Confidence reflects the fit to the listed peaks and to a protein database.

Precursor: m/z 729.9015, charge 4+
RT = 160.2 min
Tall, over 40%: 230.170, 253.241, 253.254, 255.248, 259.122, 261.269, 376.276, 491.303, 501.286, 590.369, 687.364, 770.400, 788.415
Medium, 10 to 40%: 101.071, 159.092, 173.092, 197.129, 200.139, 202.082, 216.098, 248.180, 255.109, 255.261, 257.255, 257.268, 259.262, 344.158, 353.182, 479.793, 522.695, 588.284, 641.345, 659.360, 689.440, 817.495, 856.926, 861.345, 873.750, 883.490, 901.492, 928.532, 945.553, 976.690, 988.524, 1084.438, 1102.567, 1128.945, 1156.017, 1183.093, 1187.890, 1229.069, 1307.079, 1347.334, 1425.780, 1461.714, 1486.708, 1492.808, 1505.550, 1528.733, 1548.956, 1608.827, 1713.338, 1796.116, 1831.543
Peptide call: [TMT6plex]-EAAWTISNITAGNTAQIQQVVDK[TMT6plex] (confident)
Molecular formula: C122[13C]8H212N32[15N]2O41 | Calculated mass: 2915.5758 Da | Mass error: +0.4 ppm | Bonds covered: 12 of 22 | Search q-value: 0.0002 | Protein match: Importin subunit alpha (MGAL_10B076265, A0A8B6CGX8) | Protein's organism: Mytilus galloprovincialis | Order not shown by the fragments: E1-A3, I9-I17
Interpreted peaks:
* 101.071 = Imm-Q
* 159.092 = Imm-W
* 173.092 = internal TA
* 202.082 = internal SN
* 216.098 = internal NT
* 230.170 = cleaved tag
* 344.158 = internal TAGN
* 376.276 = y1
* 491.303 = y2
* 501.286 = b3
* 590.369 = y3
* 687.364 = b4
* 689.440 = y4
* 770.400 = b5-H2O
* 788.415 = b5
* 817.495 = y5
* 883.490 = b6-H2O
* 901.492 = b6
* 928.532 = y6-NH3
* 945.553 = y6
* 988.524 = b7
* 1102.567 = b8

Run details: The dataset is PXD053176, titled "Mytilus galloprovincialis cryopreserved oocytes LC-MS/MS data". Origin (species): Mytilus galloprovincialis. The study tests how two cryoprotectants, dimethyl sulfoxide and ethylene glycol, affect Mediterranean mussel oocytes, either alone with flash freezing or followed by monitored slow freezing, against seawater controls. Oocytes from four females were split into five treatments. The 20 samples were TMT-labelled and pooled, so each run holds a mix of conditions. The sample was digested using trypsin. These spectra were measured on LTQ Orbitrap Elite.